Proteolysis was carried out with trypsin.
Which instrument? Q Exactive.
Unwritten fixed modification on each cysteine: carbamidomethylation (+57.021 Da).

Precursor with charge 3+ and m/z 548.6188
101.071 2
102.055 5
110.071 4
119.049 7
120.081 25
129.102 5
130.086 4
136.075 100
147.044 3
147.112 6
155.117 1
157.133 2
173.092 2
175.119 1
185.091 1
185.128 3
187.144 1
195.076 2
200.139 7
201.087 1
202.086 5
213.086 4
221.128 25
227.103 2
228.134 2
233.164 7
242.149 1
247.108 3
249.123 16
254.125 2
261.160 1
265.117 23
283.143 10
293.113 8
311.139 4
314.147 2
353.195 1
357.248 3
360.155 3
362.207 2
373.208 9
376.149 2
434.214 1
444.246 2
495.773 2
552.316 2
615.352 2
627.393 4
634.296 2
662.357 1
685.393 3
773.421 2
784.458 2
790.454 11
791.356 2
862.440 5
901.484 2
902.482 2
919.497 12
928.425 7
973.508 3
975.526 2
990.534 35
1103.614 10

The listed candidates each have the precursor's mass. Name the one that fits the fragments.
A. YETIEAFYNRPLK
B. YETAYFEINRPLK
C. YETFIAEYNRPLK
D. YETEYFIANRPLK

(C)

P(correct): 99%
Assigned peaks: 147.112: y1, 357.248: y3, 627.393: y5, 790.454: y6, 919.497: y7, 990.534: y8, 495.773: y8^2, 1103.614: y9, 552.316: y9^2, 293.113: b2, 129.102: y1-H2O, 130.086: y1-NH3, 773.421: y6-NH3, 901.484: y7-H2O, 973.508: y8-NH3, 376.149: b3-H2O, 265.117: a2, 157.133: internal IA-CO, 173.092: internal AE-CO, 185.128: internal IA, 201.087: internal AE, 221.128: internal TF-CO, 233.164: internal FI-CO, 249.123: internal TF, 261.160: internal FI, 362.207: internal TFI, 434.214: internal YNR, 102.055: imm(E), 120.081: imm(F), 136.075: imm(Y)